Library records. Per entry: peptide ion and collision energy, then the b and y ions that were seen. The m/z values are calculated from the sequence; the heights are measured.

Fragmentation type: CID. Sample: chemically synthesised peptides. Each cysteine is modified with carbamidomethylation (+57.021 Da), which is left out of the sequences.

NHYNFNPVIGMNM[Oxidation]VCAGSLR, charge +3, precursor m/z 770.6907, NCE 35
252.1091 2 b2
252.1505 2 y5(2+)
288.2030 8 y2
375.2350 14 y3
381.7000 3 y7(2+)
395.6670 3 b6(2+)
415.1725 9 b3
432.2565 21 y4
444.1934 27 b7(2+)
455.2177 16 y8(2+)
493.7276 36 b8(2+)
503.2936 26 y5
512.2391 19 y9(2+)
529.2154 8 b4
550.2696 25 b9(2+)
577.7594 6 y10(2+)
578.7803 29 b10(2+)
606.2701 46 y11(2+)
644.3006 15 b11(2+)
662.8121 100 y12(2+)
663.3243 100 y6
676.2838 25 b5
701.3221 32 b12(2+)
712.3464 10 y13(2+)
760.8727 22 y14(2+)
762.3927 56 y7
790.3267 24 b6
817.8942 8 y15(2+)
824.3740 59 b14(2+)
887.3795 17 b7
891.4284 11 y16(2+)
904.3893 45 b15(2+)
909.4281 24 y8
939.9078 40 b16(2+)
948.4499 7 y17(2+)
968.4186 41 b17(2+)
986.4479 59 b8
1011.9346 24 b18(2+)
1023.4710 55 y9
1029.9816 3 y18(2+)
1068.4766 46 b19(2+)
1098.5110 9 y19(2+)
1099.5320 60 b9
1154.5115 12 y10
1156.5535 15 b10
1211.5330 43 y11
1287.5939 7 b11
1324.6171 22 y12
1401.6368 1 b12

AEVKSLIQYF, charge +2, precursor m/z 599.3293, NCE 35
166.0863 1 y1
201.0870 6 b2
258.1448 1 b5(2+)
300.1554 5 b3
329.1496 66 y2
371.2289 1 b7(2+)
428.2504 6 b4
435.2582 10 b8(2+)
449.7553 1 y7(2+)
457.2082 32 y3
499.2895 4 y8(2+)
515.2824 3 b5
516.7899 38 b9(2+)
570.2922 34 y4
628.3665 26 b6
683.3763 2 y5
741.4505 55 b7
770.4083 26 y6
869.5091 100 b8
898.5033 7 y7
997.5717 9 y8
1032.5724 22 b9
1126.6143 1 y9

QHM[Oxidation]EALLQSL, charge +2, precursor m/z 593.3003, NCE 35
219.1339 32 y2
266.1248 2 b2
347.1925 28 y3
363.6656 2 b6(2+)
413.1602 3 b3
420.2076 27 b7(2+)
460.2766 35 y4
484.2369 67 b8(2+)
527.7529 100 b9(2+)
529.2710 4 y9(2+)
542.2028 3 b4
573.3607 12 y5
613.2399 12 b5
644.3978 3 y6
726.3239 65 b6
773.4404 1 y7
839.4080 71 b7
920.4758 2 y8
967.4666 61 b8
1054.4987 2 b9
1057.5347 1 y9